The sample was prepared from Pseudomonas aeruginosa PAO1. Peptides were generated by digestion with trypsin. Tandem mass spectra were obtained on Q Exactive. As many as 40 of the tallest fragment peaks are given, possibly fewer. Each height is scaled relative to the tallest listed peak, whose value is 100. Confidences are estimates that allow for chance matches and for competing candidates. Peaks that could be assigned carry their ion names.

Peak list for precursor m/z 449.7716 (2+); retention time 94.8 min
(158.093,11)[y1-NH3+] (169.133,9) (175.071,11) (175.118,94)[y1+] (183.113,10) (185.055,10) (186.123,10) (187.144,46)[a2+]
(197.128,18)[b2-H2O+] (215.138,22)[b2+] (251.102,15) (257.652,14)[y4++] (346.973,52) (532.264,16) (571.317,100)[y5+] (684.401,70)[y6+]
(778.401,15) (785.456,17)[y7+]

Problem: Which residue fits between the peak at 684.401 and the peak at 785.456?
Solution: The interval measures 101.055 and matches threonine (T), residue mass 101.048.

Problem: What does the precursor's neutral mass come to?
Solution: Using (m/z − 1.00728) × 2, the mass is 897.529 Da.

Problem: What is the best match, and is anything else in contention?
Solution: LTLGPIER [confident]